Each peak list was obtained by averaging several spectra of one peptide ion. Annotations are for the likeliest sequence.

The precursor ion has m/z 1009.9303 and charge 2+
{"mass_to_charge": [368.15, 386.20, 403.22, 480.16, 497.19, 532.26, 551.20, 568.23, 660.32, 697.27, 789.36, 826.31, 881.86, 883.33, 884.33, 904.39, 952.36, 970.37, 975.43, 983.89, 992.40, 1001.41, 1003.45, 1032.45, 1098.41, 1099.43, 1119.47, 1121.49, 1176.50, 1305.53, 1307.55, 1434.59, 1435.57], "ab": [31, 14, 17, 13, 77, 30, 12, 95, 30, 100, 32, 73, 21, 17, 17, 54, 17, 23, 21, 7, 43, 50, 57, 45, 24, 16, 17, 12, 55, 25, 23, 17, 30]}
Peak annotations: y3 +QQK = 403.22, y4 +E = 532.26, y5 +Q = 660.32, y6 +E = 789.36, y7 +D = 904.39, y8 +A = 975.43, y9 +G = 1032.45, y10 +S = 1119.47, y11 +G = 1176.50, y12 +E = 1305.53, y13 +E = 1434.59, y16^2 +QEA = 881.86, y3-17 = 386.20, b3-17 = 368.15, b4-17 = 497.19, b5-17 = 568.23, b6-17 = 697.27, b7-17 = 826.31, b8-17 = 883.33, b9-17 = 970.37, b11-17 = 1098.41, precursor-17^2 = 1001.41, b8-17+i = 884.33, b11-17+i = 1099.43
Proposed peptides:
  QQQEAEEGSGADEQEQQK (0.99)
PTMs: none
Elemental formula: C78H123N25O38
Cleavages seen: 12 of 17
Order not fixed by the main ion series: Q3-A5, Q16-K18

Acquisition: Species: Zea mays. Precursors were fragmented using CID.